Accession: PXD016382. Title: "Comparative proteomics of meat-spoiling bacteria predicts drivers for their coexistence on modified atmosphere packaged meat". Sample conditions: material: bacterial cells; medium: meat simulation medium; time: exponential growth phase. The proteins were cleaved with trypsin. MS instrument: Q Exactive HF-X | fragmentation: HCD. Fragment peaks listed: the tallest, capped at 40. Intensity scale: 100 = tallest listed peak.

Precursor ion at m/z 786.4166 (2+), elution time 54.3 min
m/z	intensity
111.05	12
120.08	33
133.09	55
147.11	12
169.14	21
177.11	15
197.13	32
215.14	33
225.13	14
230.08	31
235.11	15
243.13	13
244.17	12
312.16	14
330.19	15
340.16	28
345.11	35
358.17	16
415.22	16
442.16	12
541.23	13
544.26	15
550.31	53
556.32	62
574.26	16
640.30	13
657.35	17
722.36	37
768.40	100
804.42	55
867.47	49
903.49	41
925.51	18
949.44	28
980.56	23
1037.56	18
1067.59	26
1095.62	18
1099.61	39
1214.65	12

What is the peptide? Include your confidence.
- EIDFSIVPDPNTPK	probable

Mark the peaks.
120.08 [F immonium], 147.11 [y1], 169.14 [int(VP-CO)], 197.13 [int(VP)], 215.14 [a2], 225.13 [b2-H2O], 235.11 [int(FS)], 244.17 [y2], 312.16 [int(VPD)], 340.16 [b3-H2O], 358.17 [b3], 556.32 [y5], 574.26 [b5-H2O], 768.40 [y7], 804.42 [b7], 867.47 [y8], 980.56 [y9], 1067.59 [y10], 1214.65 [y11]

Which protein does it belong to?
Ribonuclease R (rnr, A0A5F0MHQ2, Carnobacterium divergens), residues 714 to 727.

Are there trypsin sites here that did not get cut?
Count: 0.

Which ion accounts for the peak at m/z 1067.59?
m/z 1067.59 = y10; the last 10 residues (SIVPDPNTPK), charge 1+.

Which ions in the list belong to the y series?
y1, y2, y5, y7, y8, y9, y10 and y11.